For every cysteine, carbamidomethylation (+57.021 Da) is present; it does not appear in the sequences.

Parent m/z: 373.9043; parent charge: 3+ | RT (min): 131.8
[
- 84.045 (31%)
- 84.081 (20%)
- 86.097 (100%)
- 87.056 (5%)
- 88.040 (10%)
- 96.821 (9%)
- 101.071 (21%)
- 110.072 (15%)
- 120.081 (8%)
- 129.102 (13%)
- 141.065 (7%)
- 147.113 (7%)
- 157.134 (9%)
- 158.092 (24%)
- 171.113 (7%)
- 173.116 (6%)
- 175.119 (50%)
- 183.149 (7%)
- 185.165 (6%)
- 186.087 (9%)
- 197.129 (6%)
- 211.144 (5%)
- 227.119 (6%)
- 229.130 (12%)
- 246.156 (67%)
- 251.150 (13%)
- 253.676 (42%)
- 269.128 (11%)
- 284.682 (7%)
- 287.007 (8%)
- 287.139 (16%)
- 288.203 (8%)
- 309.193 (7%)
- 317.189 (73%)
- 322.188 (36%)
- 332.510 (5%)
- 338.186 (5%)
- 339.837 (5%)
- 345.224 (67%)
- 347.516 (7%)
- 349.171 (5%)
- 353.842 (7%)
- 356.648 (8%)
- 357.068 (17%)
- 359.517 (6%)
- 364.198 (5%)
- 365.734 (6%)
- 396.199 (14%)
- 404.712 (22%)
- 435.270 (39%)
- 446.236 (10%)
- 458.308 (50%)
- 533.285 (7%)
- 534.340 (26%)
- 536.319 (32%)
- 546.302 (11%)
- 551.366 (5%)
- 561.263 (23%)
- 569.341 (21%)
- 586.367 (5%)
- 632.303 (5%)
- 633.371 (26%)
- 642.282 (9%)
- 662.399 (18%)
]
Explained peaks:
175.119	y1
246.156	y2
345.224	y3
173.116	y3++
458.308	y4
586.367	y5
322.188	b3
435.270	b4
534.340	b5
662.399	b6
158.092	y1-NH3
229.130	y2-NH3
569.341	y5-NH3
157.134	a2
171.113	int VA
251.150	int IH
84.045	immonium Q-NH3
86.097	immonium L/I
101.071	immonium Q
110.072	immonium H
Plausible peptides:
1. AIHLVQLVAR | very strong
Modified residues: none
Elemental formula: C51H90N16O12
Share of listed intensity explained: 54%
Bond coverage: 7 of 9
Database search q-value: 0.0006
Measured neutral mass: 1118.691 Da
Cleavage: one end was not made by the enzyme

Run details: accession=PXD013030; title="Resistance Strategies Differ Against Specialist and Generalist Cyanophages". The study examines how naturally resistant marine Synechococcus cyanobacteria resist infection by specialist and generalist cyanophages, and whether resistance acts outside the cell (blocking entry) or inside it (arrest during infection). Proteomics was run on cyanobacterial cultures infected with cyanophages, plus an uninfected culture. Sample conditions: organism: Synechococcus; treatment: uninfected. Enzyme used for proteolysis: trypsin. The peptide ions were fragmented by HCD; the mass spectrometer was Q Exactive.